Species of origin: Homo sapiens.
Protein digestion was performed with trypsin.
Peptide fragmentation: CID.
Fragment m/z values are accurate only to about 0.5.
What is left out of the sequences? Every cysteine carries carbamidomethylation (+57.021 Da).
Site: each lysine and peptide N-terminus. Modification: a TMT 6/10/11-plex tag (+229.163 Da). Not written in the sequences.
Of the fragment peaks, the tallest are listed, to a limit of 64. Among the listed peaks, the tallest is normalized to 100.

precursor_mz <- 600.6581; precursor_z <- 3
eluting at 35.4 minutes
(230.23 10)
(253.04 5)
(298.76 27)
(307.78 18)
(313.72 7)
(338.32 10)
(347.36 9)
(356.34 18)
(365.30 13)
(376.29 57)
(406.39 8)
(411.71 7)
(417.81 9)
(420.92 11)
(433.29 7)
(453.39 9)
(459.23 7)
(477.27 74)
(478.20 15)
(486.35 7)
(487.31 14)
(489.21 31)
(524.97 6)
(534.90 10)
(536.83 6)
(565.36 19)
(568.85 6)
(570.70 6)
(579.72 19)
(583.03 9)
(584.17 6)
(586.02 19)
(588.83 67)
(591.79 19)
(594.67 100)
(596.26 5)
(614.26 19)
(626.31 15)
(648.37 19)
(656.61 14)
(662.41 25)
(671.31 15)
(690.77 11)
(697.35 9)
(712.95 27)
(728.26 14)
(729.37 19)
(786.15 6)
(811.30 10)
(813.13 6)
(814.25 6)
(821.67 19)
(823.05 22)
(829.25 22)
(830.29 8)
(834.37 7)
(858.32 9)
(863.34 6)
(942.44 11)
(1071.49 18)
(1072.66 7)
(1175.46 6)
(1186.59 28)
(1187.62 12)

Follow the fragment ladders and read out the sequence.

The precursor is at m/z 600.6581, its charge is 3+, and its neutral mass is 1798.952 Da.

We read the y series from the C-terminus, starting from water plus a proton (19.018):
y1 376.29: +357.27 = K(+229.16)
y2 477.27: +100.98 = T
y3 614.26: +136.99 = H
y4 729.37: +115.11 = D
y5 858.32: +128.95 = E
Last y ion to MH+: 941.64 = an unassigned stretch

Here is the b series, read from the N-terminus and starting from a proton (1.007):
b? 565.36: +564.35 = an unassigned stretch
b? 728.26: +162.90 = Y
b? 829.25: +100.99 = T
b? 942.44: +113.19 = L/I
b? 1071.49: +129.05 = E
b? 1186.59: +115.10 = D
Going from the last b ion to the whole peptide (MH+ minus water): 595.36 = an unassigned stretch

The steps fix [564.35]YTLEDHTK, where a mass stands for residues that they leave open. Each L may be isoleucine.

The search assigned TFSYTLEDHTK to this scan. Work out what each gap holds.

564.35: (+229.16)-TFS, 564.311 by calculation
Whole peptide: calculated 1798.951 Da, measured 1798.952.

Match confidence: almost certain
Peaks accounted for:
594.67	p-H2O³⁺
477.27	y2
376.29	y1
1186.59	b8
712.95	b10²⁺
662.41	b9²⁺
829.25	b5
614.26	y3
729.37	y4
565.36	b3
307.78	y3²⁺
1071.49	b7
728.26	b4
365.30	y4²⁺
1187.62	b8+i
942.44	b6
858.32	y5
830.29	b5+i
459.23	y2-H2O
486.35	y6²⁺
596.26	y3-H2O